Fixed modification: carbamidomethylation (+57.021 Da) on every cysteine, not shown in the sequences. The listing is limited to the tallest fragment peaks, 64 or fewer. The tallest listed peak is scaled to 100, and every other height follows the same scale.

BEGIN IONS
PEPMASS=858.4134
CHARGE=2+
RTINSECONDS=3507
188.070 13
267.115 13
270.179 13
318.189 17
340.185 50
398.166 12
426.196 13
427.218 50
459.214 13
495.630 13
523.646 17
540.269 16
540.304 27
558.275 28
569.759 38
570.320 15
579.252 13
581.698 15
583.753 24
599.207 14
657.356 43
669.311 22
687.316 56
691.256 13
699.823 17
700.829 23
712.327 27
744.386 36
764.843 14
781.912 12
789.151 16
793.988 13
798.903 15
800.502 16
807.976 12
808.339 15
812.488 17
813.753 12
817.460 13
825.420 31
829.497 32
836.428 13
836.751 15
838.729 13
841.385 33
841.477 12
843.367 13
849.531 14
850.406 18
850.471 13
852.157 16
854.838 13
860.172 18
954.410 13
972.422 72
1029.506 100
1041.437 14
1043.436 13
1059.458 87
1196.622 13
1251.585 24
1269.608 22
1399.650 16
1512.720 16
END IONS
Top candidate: EILSDEPGMSPLEIW
Confidence: probable
Mods: none
Monoisotopic mass: 1714.8124 Da
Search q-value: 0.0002
Protein's organism: Escherichia coli
Measured neutral mass: 1714.812 Da
Cleavage: one end was not made by the enzyme
Order not shown by the fragments: E1-D5, P7-G8, P11-L12, E13-W15
Fragment matches: 340.185 -> int. PLE, 427.218 -> int. SPLE, 540.269 -> b5-18, 558.275 -> b5, 657.356 -> y5, 669.311 -> b6-18, 687.316 -> b6, 744.386 -> y6, 841.385 -> b8, 954.410 -> b9-18, 972.422 -> b9, 1029.506 -> y9, 1041.437 -> b10-18, 1059.458 -> b10, 1251.585 -> b12-18, 1269.608 -> b12

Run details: The study covers Saccharomyces cerevisiae and Escherichia coli str. K-12 substr. W3110. Sample details: extract: newly synthesised protein eluate (amino acid-blocked streptavidin beads). Enzyme used for proteolysis: trypsin. Measured on Bruker Daltonics timsTOF series.